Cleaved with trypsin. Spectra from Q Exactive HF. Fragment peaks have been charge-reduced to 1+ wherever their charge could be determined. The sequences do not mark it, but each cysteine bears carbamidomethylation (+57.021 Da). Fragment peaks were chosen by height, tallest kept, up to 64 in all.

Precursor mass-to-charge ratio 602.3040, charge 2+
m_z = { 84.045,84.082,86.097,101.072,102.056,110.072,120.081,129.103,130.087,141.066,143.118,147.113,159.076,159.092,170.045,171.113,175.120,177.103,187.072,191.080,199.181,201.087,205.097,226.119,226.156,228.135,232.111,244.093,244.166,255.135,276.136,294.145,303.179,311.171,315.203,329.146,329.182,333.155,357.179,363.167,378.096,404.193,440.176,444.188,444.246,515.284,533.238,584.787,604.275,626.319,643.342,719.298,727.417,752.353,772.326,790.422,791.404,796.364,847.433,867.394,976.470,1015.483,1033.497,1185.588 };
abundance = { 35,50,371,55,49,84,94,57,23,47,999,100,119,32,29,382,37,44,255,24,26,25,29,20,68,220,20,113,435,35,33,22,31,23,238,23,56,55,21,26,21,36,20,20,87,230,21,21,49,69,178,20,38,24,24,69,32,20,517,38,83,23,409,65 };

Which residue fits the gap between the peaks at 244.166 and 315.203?
A difference of 71.037 is observed; it matches alanine (A), residue mass 71.037.

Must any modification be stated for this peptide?
No, nothing to report.

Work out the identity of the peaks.
147.113 [y1] | 244.166 [y2] | 315.203 [y3] | 444.246 [y4] | 515.284 [y5] | 643.342 [y6] | 847.433 [y8] | 976.470 [y9] | 1033.497 [y10] | 171.113 [b2] | 228.135 [b3] | 357.179 [b4] | 129.103 [y1-H2O] | 130.087 [y1-NH3] | 226.156 [y2-H2O] | 626.319 [y6-NH3] | 1015.483 [y10-H2O] | 143.118 [a2] | 329.182 [a4] | 159.076 [internal GE-CO] | 177.103 [internal GF-CO] | 187.072 [internal GE] | 201.087 [internal AE] | 205.097 [internal GF] | 244.093 [internal GEG] | 276.136 [internal FQ] | 329.146 [internal QAE] | 333.155 [internal GFQ] | 404.193 [internal GFQA] | 84.045 [E-H2O immonium] | 84.082 [K-NH3 immonium] | 86.097 [L/I immonium] | 101.072 [Q immonium] | 102.056 [E immonium] | 120.081 [F immonium]

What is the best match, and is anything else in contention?
GLGEGFQAEAPK (prob. 99%)

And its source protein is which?
Pentachlorophenol 4-monooxygenase (pcpB4, A0ABY3YST9), residues 58 to 69.